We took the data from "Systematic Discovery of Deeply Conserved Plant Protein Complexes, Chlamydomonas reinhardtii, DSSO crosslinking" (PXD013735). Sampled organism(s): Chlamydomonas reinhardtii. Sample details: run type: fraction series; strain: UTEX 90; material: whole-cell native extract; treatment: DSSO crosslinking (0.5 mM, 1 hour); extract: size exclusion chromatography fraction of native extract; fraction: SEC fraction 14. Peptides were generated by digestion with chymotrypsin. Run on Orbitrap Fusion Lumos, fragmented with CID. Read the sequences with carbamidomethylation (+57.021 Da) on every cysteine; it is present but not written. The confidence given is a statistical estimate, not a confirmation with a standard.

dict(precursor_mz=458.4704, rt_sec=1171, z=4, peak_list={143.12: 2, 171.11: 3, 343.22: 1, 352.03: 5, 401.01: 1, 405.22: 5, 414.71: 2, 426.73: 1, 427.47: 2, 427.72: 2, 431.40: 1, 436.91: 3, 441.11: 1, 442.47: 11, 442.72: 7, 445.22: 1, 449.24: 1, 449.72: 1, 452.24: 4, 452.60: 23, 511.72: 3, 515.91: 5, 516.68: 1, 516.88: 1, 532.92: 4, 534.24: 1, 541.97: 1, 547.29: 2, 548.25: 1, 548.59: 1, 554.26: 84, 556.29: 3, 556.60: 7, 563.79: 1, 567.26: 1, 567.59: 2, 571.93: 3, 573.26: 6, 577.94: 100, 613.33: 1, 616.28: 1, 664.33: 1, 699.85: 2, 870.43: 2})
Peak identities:
- y6^2+, 405.22
- y11^2+, 664.33
- y12^2+, 699.85
- y13^3+, 515.91
- y14^3+, 554.26
- y15^3+, 577.94
- b2, 171.11
- b10^2+, 511.72
- b15^3+, 567.26
- a2, 143.12
- p-CH4SO^4+, 442.47
- p-CH4SO^4+ M+1, 442.72
- b15^3+ M+1, 567.59
Possible identities:
1. VADM[Oxidation]AAKGM[Oxidation]DYEKEKL (90%)
Mods: oxidation on M4 and oxidation on M9
Formula: C77H127N19O28S2
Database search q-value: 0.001
Source protein: Large ribosomal subunit protein uL15/eL18 domain-containing protein (CHLRE_14g612450v5, A0A2K3CXF2)
Residues: 200-215
Order not shown by the fragments: A6-D10, Y11-K15